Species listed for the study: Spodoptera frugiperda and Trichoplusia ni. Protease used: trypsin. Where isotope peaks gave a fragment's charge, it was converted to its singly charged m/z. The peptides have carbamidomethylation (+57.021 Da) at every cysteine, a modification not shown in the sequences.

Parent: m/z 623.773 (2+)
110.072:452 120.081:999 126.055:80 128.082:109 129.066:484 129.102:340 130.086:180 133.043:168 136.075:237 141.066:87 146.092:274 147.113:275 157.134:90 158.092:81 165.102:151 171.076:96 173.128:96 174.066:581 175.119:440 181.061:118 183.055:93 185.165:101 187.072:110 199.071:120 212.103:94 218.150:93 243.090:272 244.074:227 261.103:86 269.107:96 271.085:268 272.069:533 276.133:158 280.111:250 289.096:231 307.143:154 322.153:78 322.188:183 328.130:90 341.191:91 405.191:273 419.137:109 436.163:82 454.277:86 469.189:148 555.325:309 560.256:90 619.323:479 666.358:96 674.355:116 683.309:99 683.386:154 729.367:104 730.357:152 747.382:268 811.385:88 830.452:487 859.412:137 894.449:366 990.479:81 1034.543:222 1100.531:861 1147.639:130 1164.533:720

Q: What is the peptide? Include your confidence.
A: QCFQTIM[Oxidation]M[Oxidation]R
Reliability: almost certain

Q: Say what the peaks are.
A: 120.08: immonium F, 133.04: immonium C(cam), 158.09: y(1)-NH3, 175.12: y(1), 261.10: a(2), 271.09: b(2)-H2O, 272.07: b(2)-NH3, 289.10: b(2), 322.15: y(2), 405.19: y(3)-CH4SO, 419.14: b(3)-NH3, 436.16: b(3), 469.19: y(3), 619.32: y(5)-CH4SO, 747.38: y(6)-CH4SO, 811.39: y(6), 894.45: y(7)-CH4SO